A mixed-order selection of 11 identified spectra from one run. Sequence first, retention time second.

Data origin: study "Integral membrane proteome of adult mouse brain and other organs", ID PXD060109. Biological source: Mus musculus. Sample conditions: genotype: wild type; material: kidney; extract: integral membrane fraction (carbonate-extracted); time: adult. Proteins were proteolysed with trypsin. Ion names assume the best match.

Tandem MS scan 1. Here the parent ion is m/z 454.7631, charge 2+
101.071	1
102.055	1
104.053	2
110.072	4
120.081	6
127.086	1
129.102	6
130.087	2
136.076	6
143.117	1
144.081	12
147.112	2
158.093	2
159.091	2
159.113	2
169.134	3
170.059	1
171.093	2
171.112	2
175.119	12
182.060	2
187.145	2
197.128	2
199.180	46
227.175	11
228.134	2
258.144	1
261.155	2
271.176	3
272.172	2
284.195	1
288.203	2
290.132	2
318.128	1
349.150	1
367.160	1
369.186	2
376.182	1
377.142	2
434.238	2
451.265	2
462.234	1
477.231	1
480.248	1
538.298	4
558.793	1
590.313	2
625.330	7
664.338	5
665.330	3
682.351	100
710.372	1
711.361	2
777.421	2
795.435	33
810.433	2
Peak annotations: {"175.119": "y(1)", "288.203": "y(2)", "451.265": "y(3)", "538.298": "y(4)", "625.330": "y(5)", "682.351": "y(6)", "795.435": "y(7)", "227.175": "b(2)", "284.195": "b(3)", "158.093": "y(1)-NH3", "271.176": "y(2)-NH3", "434.238": "y(3)-NH3", "664.338": "y(6)-H2O", "665.330": "y(6)-NH3", "777.421": "y(7)-H2O", "199.180": "a(2)", "143.117": "internal-LG-CO", "171.112": "internal-LG", "258.144": "internal-LGS", "136.076": "imm Y"}
Peptide: ILGSSYLR [99%]
Retention time: 72.7 min

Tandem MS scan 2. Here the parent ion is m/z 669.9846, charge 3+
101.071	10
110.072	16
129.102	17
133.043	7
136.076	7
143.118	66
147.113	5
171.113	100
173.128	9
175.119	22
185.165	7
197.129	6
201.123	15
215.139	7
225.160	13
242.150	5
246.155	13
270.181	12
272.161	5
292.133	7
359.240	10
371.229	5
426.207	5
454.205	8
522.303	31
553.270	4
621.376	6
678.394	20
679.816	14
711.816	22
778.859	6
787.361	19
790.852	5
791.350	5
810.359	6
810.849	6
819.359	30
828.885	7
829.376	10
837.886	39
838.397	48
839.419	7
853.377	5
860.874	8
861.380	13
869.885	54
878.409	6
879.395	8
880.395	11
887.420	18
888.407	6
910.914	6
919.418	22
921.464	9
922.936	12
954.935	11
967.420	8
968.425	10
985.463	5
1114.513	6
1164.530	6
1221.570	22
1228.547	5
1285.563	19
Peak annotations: {"175.119": "y(1)", "246.155": "y(2)", "359.240": "y(3)", "522.303": "y(4)", "621.376": "y(5)", "678.394": "y(6)", "985.463": "y(8)", "1114.513": "y(9)", "1228.547": "y(10)", "1285.563": "y(11)", "711.816": "y(12)^2+", "790.852": "y(14)^2+", "819.359": "y(15)^2+", "869.885": "y(16)^2+", "919.418": "y(17)^2+", "954.935": "y(18)^2+", "171.113": "b(2)", "270.181": "b(3)", "371.229": "b(4)", "921.464": "y(8)-CH4SO", "968.425": "y(8)-NH3", "1221.570": "y(11)-CH4SO", "679.816": "y(12)-CH4SO^2+", "787.361": "y(15)-CH4SO^2+", "810.359": "y(15)-H2O^2+", "810.849": "y(15)-NH3^2+", "837.886": "y(16)-CH4SO^2+", "860.874": "y(16)-H2O^2+", "861.380": "y(16)-NH3^2+", "887.420": "y(17)-CH4SO^2+", "910.914": "y(17)-NH3^2+", "922.936": "y(18)-CH4SO^2+", "143.118": "a(2)", "173.128": "internal-VT-CO", "201.123": "internal-VT", "272.161": "internal-AVT", "110.072": "imm H", "133.043": "imm C(cam)", "136.076": "imm Y", "791.350": "y(14)^2+ isotope"}
Peptide: VAVTGGTHGNEM[+15.9949]C[+57.0215]GVYLAR [99%]
Retention time: 59.6 min

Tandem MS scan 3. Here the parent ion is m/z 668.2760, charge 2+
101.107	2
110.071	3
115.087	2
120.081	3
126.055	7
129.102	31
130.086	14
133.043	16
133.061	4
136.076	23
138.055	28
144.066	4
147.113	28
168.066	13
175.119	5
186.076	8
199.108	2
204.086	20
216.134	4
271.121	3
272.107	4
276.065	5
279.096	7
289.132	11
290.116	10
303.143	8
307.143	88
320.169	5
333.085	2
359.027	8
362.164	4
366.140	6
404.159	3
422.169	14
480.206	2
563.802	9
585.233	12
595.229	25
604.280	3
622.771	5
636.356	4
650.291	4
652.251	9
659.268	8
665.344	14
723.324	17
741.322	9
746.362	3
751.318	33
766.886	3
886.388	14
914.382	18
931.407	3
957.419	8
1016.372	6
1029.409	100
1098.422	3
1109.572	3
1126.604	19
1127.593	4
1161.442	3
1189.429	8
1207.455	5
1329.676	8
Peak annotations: {"147.113": "y(1)", "307.143": "y(2)", "422.169": "y(3)", "585.233": "y(4)", "741.322": "y(6)", "1016.372": "y(8)", "320.169": "b(2)", "480.206": "b(3)", "595.229": "b(4)", "652.251": "b(5)", "751.318": "b(6)", "914.382": "b(7)", "1029.409": "b(8)", "1189.429": "b(9)", "129.102": "y(1)-H2O", "130.086": "y(1)-NH3", "289.132": "y(2)-H2O", "290.116": "y(2)-NH3", "404.159": "y(3)-H2O", "362.164": "y(6)-H2O^2+", "303.143": "b(2)-NH3", "723.324": "a(6)", "886.388": "a(7)", "1161.442": "a(9)", "659.268": "precursor-H2O^2+", "276.065": "internal-C[+57.0215]D", "279.096": "internal-YD", "333.085": "internal-C[+57.0215]DG", "101.107": "imm K", "133.043": "imm C(cam)", "136.076": "imm Y"}
Peptide: YRC[+57.0215]DGVYDC[+57.0215]K [99%]
Retention time: 37.7 min

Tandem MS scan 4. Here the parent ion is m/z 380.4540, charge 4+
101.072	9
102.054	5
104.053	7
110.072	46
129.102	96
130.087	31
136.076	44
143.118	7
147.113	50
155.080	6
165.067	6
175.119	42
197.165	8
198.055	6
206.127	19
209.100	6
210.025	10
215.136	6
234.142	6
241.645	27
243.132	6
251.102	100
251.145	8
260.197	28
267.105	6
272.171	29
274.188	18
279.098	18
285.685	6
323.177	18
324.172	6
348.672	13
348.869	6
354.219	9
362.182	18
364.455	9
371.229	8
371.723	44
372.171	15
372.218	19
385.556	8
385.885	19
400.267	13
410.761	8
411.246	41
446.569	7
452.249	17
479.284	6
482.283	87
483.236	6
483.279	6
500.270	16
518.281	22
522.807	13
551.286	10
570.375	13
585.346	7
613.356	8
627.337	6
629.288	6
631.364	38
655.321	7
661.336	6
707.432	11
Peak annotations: {"175.119": "y(1)", "272.171": "y(2)", "400.267": "y(3)", "570.375": "y(5)", "707.432": "y(6)", "354.219": "y(6)^2+", "410.761": "y(7)^2+", "522.807": "y(9)^2+", "364.455": "precursor-CH4SO^4+", "101.072": "imm Q", "104.053": "imm M", "110.072": "imm H"}
Peptide: M[+15.9949]QAQSHLHGIKPR [99%]
Retention time: 25.5 min

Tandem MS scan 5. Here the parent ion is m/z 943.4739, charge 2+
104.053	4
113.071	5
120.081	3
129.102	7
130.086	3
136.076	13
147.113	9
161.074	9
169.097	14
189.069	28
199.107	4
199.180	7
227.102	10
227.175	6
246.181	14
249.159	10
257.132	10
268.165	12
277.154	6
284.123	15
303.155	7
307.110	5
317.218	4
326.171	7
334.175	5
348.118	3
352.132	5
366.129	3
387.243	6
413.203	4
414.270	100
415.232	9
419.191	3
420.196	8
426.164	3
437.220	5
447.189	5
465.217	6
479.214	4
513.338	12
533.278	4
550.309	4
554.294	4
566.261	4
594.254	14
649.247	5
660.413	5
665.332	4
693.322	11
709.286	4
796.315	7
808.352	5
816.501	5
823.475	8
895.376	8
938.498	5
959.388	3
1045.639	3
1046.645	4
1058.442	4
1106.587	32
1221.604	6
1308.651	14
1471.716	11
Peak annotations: {"147.113": "y(1)", "246.181": "y(2)", "317.218": "y(3)", "414.270": "y(4)", "513.338": "y(5)", "660.413": "y(6)", "823.475": "y(7)", "938.498": "y(8)", "1106.587": "y(10)", "1221.604": "y(11)", "1308.651": "y(12)", "1471.716": "y(13)", "189.069": "b(2)", "665.332": "b(6)", "129.102": "y(1)-H2O", "130.086": "y(1)-NH3", "161.074": "a(2)", "169.097": "internal-PA", "199.180": "internal-IL-CO", "227.175": "internal-IL", "249.159": "internal-LY-CO", "268.165": "internal-VPA", "277.154": "internal-LY", "284.123": "internal-DPA", "348.118": "internal-YSD-H2O", "366.129": "internal-YSD", "415.232": "internal-FVPA", "426.164": "internal-DYF", "447.189": "internal-PADY", "479.214": "internal-LYSD", "594.254": "internal-PADYF", "693.322": "internal-PADYFV", "104.053": "imm M", "120.081": "imm F", "136.076": "imm Y"}
Peptide: GMILYSDPADYFVPAVK [99%]
Retention time: 133.4 min

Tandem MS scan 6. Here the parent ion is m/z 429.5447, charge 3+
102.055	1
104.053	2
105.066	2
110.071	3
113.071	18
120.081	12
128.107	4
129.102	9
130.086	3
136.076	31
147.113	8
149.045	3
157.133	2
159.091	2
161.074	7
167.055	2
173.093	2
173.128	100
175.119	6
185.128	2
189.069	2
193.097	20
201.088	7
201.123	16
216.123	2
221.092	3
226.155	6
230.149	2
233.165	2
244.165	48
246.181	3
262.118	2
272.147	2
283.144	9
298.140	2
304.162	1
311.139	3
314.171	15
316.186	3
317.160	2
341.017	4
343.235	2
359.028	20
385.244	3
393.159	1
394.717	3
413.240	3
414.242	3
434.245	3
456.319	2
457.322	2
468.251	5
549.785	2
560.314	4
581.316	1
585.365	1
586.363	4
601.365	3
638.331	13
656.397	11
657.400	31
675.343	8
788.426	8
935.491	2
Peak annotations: {"175.119": "y(1)", "304.162": "y(2)", "560.314": "y(4)", "675.343": "y(5)", "788.426": "y(6)", "394.717": "y(6)^2+", "935.491": "y(7)", "468.251": "y(7)^2+", "549.785": "y(8)^2+", "189.069": "b(2)", "414.242": "y(3)-H2O", "272.147": "y(4)-NH3^2+", "161.074": "a(2)", "102.055": "imm E", "104.053": "imm M", "120.081": "imm F", "136.076": "imm Y"}
Peptide: GMYFLDQKER [99%]
Probably co-isolated: SIAELVPK [z=2] - y(1) 147.113, b(2) 201.123, y(2) 244.165, y(3) 343.235, y(4) 456.319, y(5) 585.365, y(6) 656.397
Retention time: 74.5 min

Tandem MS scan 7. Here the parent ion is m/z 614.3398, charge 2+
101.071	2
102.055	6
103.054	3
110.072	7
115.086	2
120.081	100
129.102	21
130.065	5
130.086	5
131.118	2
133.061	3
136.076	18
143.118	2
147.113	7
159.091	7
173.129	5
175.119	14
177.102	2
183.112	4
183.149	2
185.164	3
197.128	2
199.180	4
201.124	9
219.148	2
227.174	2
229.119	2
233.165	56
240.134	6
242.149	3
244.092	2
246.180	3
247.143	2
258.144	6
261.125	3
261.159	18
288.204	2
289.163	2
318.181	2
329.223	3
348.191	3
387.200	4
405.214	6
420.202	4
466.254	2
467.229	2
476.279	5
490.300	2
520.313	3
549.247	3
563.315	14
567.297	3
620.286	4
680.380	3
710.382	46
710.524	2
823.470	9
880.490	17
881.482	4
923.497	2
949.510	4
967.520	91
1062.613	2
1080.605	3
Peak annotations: {"175.119": "y(1)", "288.204": "y(2)", "476.279": "y(4)", "563.315": "y(5)", "710.382": "y(6)", "823.470": "y(7)", "880.490": "y(8)", "967.520": "y(9)", "1080.605": "y(10)", "261.159": "b(2)", "348.191": "b(3)", "405.214": "b(4)", "949.510": "y(9)-H2O", "387.200": "b(4)-H2O", "233.165": "a(2)", "173.129": "internal-LS-CO", "183.112": "internal-LS-H2O", "201.124": "internal-LS", "240.134": "internal-LSG-H2O", "258.144": "internal-LSG", "318.181": "internal-GIF", "120.081": "imm F"}
Peptide: FLSGIFSSTLR [99%]
Retention time: 115.8 min

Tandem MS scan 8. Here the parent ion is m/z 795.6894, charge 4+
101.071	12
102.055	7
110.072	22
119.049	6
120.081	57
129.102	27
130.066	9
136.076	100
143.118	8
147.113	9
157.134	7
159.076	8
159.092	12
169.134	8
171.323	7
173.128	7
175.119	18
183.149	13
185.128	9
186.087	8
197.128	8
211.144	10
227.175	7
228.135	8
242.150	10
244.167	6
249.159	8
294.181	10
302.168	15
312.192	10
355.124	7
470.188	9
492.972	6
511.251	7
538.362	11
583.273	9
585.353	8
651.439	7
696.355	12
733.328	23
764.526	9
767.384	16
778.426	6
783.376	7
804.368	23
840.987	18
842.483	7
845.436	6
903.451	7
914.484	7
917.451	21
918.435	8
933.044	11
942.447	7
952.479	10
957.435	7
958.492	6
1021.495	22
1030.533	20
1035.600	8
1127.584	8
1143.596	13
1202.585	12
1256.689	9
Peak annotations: {"147.113": "y(1)", "733.328": "y(6)", "804.368": "y(7)", "917.451": "y(8)", "1030.533": "y(9)", "1143.596": "y(10)", "1256.689": "y(11)", "840.987": "y(15)^2+", "933.044": "y(17)^2+", "211.144": "b(2)", "583.273": "b(5)", "696.355": "b(6)", "767.384": "b(7)", "952.479": "b(9)", "1202.585": "b(11)", "129.102": "y(1)-H2O", "1021.495": "b(10)-H2O", "183.149": "a(2)", "312.192": "a(3)", "157.134": "internal-IA-CO", "185.128": "internal-IA", "186.087": "internal-QG", "227.175": "internal-LL", "242.150": "internal-LAG", "470.188": "internal-PEQD", "538.362": "internal-PLTLL", "101.071": "imm Q", "102.055": "imm E", "110.072": "imm H", "136.076": "imm Y"}
Peptide: LPEQDIAQGSYIALPLTLLLLLAGYNHDK [99%]
Retention time: 150.7 min

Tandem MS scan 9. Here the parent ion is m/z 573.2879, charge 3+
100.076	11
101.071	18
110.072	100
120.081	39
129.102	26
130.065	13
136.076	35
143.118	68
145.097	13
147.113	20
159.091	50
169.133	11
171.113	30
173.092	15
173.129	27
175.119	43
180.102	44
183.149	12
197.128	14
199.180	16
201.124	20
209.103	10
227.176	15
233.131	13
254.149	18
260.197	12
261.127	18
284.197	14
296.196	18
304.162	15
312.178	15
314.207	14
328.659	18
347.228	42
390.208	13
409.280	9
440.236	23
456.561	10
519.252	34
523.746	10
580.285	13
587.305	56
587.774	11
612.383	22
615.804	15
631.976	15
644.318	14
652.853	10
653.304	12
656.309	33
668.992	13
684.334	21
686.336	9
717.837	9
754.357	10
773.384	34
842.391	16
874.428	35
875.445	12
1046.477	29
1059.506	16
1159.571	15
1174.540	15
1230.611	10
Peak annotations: {"175.119": "y(1)", "312.178": "y(2)", "440.236": "y(3)", "587.305": "y(4)", "773.384": "y(5)", "874.428": "y(6)", "1059.506": "y(8)", "1174.540": "y(9)", "587.774": "y(9)^2+", "644.318": "y(10)^2+", "717.837": "y(11)^2+", "171.113": "b(2)", "284.197": "b(3)", "143.118": "a(2)", "199.180": "internal-LL-CO", "227.176": "internal-LL", "233.131": "internal-LM[+15.9949]-CO", "261.127": "internal-LM[+15.9949]", "101.071": "imm Q", "110.072": "imm H", "120.081": "imm F", "159.091": "imm W"}
Peptide: GLLM[+15.9949]LDGQTWFQHR [99%]
Retention time: 116.3 min

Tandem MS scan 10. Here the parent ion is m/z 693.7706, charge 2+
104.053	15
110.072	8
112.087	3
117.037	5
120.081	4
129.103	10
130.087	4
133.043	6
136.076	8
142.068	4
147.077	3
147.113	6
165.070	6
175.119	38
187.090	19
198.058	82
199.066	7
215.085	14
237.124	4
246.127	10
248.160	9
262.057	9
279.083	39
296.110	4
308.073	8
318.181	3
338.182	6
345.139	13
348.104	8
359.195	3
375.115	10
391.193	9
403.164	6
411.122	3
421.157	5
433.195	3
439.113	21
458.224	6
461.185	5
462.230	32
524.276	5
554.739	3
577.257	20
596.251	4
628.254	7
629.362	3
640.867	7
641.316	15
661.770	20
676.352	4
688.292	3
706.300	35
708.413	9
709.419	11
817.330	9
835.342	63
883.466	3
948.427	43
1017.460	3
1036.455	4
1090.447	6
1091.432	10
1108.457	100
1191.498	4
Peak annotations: {"175.119": "y(1)", "391.193": "y(3)", "462.230": "y(4)", "577.257": "y(5)", "706.300": "y(6)", "835.342": "y(7)", "948.427": "y(8)", "1108.457": "y(9)", "628.254": "y(10)^2+", "279.083": "b(2)", "439.113": "b(3)", "688.292": "y(6)-H2O", "345.139": "y(6)-NH3^2+", "817.330": "y(7)-H2O", "1090.447": "y(9)-H2O", "1091.432": "y(9)-NH3", "1191.498": "y(10)-CH4SO", "596.251": "y(10)-CH4SO^2+", "215.085": "b(2)-CH4SO", "375.115": "b(3)-CH4SO", "411.122": "a(3)", "661.770": "precursor-CH4SO^2+", "308.073": "internal-M[+15.9949]C[+57.0215]", "403.164": "internal-C[+57.0215]LE", "421.157": "internal-M[+15.9949]C[+57.0215]L", "104.053": "imm M", "112.087": "imm R-NH3", "133.043": "imm C(cam)"}
Peptide: MM[+15.9949]C[+57.0215]LEEDASER [95%]
Retention time: 50.9 min

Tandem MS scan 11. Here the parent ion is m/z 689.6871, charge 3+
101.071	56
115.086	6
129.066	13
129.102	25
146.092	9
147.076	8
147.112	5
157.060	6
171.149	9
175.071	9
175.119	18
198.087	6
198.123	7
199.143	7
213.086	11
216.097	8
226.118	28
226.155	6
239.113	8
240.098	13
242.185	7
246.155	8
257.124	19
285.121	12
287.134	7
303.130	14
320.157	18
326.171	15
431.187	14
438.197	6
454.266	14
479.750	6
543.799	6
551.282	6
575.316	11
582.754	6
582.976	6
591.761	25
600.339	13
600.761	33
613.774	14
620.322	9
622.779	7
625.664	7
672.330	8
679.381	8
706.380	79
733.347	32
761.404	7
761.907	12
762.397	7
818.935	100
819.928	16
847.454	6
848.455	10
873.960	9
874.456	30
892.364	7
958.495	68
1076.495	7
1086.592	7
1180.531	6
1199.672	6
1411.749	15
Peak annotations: {"175.119": "y(1)", "733.347": "y(7)", "958.495": "y(9)", "479.750": "y(9)^2+", "1086.592": "y(10)", "543.799": "y(10)^2+", "1199.672": "y(11)", "600.339": "y(11)^2+", "1411.749": "y(13)", "706.380": "y(13)^2+", "818.935": "y(15)^2+", "175.071": "b(2)", "303.130": "b(3)", "431.187": "b(4)", "287.134": "y(2)-NH3", "761.404": "y(14)-H2O^2+", "873.960": "y(16)-H2O^2+", "874.456": "y(16)-NH3^2+", "157.060": "b(2)-H2O", "285.121": "b(3)-H2O", "147.076": "a(2)", "198.087": "internal-SQ-H2O", "198.123": "internal-QP-CO", "213.086": "internal-PD", "216.097": "internal-SQ", "226.118": "internal-QP", "226.155": "internal-KP", "242.185": "internal-LK", "257.124": "internal-QQ", "326.171": "internal-PDL", "438.197": "internal-PQPD", "454.266": "internal-PDLK", "551.282": "internal-PQPDL", "679.381": "internal-PQPDLK", "101.071": "imm Q", "761.907": "y(14)-H2O^2+ isotope"}
Peptide: SSQQPQPDLKPKPSSGTER [99%]
Retention time: 34.7 min